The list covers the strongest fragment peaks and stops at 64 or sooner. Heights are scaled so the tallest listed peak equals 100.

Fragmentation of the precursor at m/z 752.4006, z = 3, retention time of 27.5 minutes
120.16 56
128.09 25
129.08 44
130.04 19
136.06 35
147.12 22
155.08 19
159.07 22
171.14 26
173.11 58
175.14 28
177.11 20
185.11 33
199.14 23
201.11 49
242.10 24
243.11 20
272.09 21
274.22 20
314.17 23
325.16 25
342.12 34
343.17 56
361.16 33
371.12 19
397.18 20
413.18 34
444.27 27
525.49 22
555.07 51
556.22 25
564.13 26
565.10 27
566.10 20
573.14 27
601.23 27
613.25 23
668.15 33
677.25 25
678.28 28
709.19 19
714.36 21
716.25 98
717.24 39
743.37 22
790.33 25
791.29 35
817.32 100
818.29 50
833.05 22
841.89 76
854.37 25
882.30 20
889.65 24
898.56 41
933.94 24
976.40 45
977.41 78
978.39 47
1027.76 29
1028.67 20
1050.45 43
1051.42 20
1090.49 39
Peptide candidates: {"VTSTAISAFVNNPLMQHTPVK": "99%"}
Elemental formula: C100H163N27O30S; Theoretical neutral mass: 2254.1780 Da; Precursor error: +0.9 ppm; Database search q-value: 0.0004; Neutral mass: 2254.180 Da
Ions assigned:
120.16 56 F immonium
128.09 25 unknown
129.08 44 y1-H2O
130.04 19 unknown
136.06 35 unknown
147.12 22 y1
155.08 19 unknown
159.07 22 unknown
171.14 26 unknown
173.11 58 a2
175.14 28 unknown
177.11 20 unknown
185.11 33 unknown
199.14 23 unknown
201.11 49 b2
242.10 24 unknown
243.11 20 unknown
272.09 21 unknown
274.22 20 unknown
314.17 23 unknown
325.16 25 y3-H2O
342.12 34 unknown
343.17 56 y3
361.16 33 unknown
371.12 19 b4-H2O
397.18 20 unknown
413.18 34 unknown
444.27 27 y4
525.49 22 unknown
555.07 51 unknown
556.22 25 unknown
564.13 26 unknown
565.10 27 unknown
566.10 20 unknown
573.14 27 b6
601.23 27 unknown
613.25 23 unknown
668.15 33 unknown
677.25 25 unknown
678.28 28 unknown
709.19 19 y6
714.36 21 unknown
716.25 98 unknown
717.24 39 unknown
743.37 22 unknown
790.33 25 unknown
791.29 35 unknown
817.32 100 unknown
818.29 50 unknown
833.05 22 y15-H2O^2
841.89 76 y15^2
854.37 25 unknown
882.30 20 unknown
889.65 24 unknown
898.56 41 y16^2
933.94 24 y17^2
976.40 45 unknown
977.41 78 b10
978.39 47 b10 iso1
1027.76 29 unknown
1028.67 20 unknown
1050.45 43 y9
1051.42 20 y9 iso1
1090.49 39 unknown

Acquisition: Species in the dataset: Drosophila melanogaster and Homo sapiens. Sample conditions: strain: S2. Proteolytic enzyme: trypsin. Run on Orbitrap Fusion. The fragment scans are low resolution (about ±0.5 m/z).